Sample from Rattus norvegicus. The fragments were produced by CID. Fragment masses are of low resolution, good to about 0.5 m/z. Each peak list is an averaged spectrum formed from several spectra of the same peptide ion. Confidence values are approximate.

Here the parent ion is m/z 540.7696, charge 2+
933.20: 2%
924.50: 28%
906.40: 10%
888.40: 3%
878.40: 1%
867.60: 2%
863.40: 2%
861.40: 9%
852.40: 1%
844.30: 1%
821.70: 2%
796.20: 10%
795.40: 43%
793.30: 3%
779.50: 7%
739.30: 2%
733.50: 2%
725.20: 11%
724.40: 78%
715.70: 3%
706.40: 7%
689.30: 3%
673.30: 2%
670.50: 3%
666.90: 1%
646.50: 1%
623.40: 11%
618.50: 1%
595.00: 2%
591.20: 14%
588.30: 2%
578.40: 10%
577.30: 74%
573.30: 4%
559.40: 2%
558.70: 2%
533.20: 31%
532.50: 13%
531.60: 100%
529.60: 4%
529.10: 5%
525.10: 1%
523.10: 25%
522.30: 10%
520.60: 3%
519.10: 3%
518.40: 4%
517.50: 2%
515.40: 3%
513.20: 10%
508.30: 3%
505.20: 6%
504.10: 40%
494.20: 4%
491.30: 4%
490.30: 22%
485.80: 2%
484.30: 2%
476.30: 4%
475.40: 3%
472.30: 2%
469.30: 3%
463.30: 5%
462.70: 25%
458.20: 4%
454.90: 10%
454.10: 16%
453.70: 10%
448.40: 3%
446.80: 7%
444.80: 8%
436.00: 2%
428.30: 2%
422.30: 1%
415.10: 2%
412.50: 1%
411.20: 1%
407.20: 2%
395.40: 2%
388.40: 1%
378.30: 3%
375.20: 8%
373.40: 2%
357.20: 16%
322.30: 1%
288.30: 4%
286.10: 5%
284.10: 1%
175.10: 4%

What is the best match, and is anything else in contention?
GVEAFSDSLR [99%]

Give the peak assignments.
prec-H2O^2 at 531.60 | y6 at 724.40 | y5 at 577.30 | y7 at 795.40 | b5 at 504.10 | y8 at 924.50 | y8^2 at 462.70 | y4 at 490.30 | b4 at 357.20 | b6 at 591.20 | b9 at 906.40 | y5 isotope at 578.40 | y3 at 375.20 | b5 isotope at 505.20 | b3 at 286.10 | y2 at 288.30 | b6-H2O at 573.30 | a5 at 476.30 | y1 at 175.10 | y4 isotope at 491.30 | b8 at 793.30 | b9-H2O at 888.40

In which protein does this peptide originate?
Retinol dehydrogenase 7 (Rdh7, P55006), residues 182 to 191 (not unique: other genes encoding it, 1).

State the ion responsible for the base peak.
The m/z 531.60 peak is prec-H2O^2, meaning the whole peptide after loss of water.

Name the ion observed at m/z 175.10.
The ion at m/z 175.10 is y1, corresponding to the last residue (R), charge 1+.

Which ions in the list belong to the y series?
y1, y2, y3, y4, y5, y6, y7 and y8.